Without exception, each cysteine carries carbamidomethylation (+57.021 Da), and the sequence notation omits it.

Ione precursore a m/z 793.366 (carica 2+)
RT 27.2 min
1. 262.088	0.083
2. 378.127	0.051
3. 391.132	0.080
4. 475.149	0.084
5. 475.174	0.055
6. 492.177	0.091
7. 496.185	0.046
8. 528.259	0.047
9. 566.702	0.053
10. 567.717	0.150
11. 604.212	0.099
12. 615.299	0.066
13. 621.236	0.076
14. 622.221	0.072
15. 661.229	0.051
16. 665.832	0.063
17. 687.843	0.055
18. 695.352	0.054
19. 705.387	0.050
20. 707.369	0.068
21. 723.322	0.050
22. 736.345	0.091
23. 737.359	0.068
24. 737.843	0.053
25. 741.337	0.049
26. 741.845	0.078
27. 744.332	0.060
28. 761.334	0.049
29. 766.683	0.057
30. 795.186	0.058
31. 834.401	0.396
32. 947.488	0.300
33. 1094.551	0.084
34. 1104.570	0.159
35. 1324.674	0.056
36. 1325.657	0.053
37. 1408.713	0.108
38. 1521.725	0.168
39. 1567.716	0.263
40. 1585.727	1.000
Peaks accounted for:
parent 1585.727
y7 834.401
y8 947.488
y12^2 736.345
b4 492.177
y9 1094.551
b4-NH3 475.149
b2 262.088
b3 391.132
b5-H2O 621.236
b5-NH3 622.221
Sequences that fit: {"NM[+15.9949]ETFLECLDAVK": 0.99}
Mods: oxidation on M2
Molecular formula: C67H108N16O24S2
Calculated mass: 1584.7164 Da
Explained intensity: 51%
Bond coverage: 6 of 12
Precursor neutral mass: 1584.717 Da
Residues whose order the peaks leave open: E7-K13

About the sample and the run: Proteins were cut into peptides with trypsin. For these measurements the instrument was timsTOF Pro.